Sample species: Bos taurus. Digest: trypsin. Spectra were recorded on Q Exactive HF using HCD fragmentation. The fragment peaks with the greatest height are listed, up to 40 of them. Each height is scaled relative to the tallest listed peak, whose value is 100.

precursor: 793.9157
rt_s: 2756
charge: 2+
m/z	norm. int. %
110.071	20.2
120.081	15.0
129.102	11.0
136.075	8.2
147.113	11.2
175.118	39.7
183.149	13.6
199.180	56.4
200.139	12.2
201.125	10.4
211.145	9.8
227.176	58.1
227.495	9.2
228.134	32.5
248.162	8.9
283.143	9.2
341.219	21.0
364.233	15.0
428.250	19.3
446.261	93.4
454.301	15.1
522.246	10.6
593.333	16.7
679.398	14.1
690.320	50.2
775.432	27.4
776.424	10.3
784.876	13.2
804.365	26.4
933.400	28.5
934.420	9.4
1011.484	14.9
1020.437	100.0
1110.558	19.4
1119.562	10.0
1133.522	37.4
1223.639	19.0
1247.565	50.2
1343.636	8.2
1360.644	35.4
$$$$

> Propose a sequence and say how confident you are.
LLLNLSENPAMTDR (secure)

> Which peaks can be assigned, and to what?
175.12	y1
690.32	y6
804.37	y7
933.40	y8
1020.44	y9
1133.52	y10
1247.57	y11
1360.64	y12
227.18	b2
454.30	b4
199.18	a2
200.14	internal LN-CO
201.13	internal LS
228.13	internal LN
341.22	internal LLN
428.25	internal LNLS

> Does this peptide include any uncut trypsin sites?
None were missed.

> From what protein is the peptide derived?
Armadillo repeat containing 10 (ARMC10, A0ABI0NM64), residues 206 to 219.

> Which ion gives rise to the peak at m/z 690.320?
The signal at m/z 690.320 corresponds to y6, namely the last 6 residues (PAMTDR), charge 1+.